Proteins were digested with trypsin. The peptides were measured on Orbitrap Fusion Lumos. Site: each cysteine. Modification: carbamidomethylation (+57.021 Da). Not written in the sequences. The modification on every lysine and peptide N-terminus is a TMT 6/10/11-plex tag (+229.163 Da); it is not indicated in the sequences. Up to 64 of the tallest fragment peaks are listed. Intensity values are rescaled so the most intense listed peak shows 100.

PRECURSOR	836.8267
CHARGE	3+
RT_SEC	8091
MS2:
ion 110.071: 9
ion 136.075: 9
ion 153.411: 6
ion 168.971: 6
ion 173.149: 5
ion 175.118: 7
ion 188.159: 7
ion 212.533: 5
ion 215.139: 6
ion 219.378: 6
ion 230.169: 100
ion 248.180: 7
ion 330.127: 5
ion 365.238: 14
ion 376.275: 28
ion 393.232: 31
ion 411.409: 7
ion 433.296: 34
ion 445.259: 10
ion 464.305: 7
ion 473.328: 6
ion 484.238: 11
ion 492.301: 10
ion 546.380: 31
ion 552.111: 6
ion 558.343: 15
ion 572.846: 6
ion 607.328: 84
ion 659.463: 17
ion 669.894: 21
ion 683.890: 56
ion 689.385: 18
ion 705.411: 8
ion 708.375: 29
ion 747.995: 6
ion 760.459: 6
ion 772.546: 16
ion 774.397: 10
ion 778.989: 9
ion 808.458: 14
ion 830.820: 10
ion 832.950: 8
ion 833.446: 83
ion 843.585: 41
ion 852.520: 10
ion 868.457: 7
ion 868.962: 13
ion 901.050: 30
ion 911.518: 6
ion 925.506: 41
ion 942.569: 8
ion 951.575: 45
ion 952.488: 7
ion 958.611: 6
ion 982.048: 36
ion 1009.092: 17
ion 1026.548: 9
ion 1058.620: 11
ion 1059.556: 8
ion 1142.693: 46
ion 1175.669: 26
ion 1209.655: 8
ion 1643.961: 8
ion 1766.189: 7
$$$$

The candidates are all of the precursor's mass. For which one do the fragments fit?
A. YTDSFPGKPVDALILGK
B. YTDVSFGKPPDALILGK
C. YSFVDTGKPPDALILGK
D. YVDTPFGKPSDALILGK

Candidate D. Count of matched b and y ions: 13 for A, 15 for B, 13 for C and 24 for D.

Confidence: secure, 99%
Peak labels:
mz,ion
136.075,imm(Y)
230.169,whole tag
365.238,a1
376.275,y1
393.232,b1
433.296,y2
464.305,a2
484.238,int(PSDAL)
492.301,b2
546.380,y3
607.328,b3
659.463,y4
683.890,b8^2
708.375,b4
772.546,y5
778.989,y11^2
830.820,precursor-H2O^3
833.446,b11^2
843.585,y6
852.520,y12^2
868.962,b12^2
901.050,y13^2
925.506,b13^2
942.569,y14-H2O^2
951.575,y14^2
952.488,b6
958.611,y7
982.048,b14^2
1009.092,y15^2
1058.620,y16^2
1142.693,y9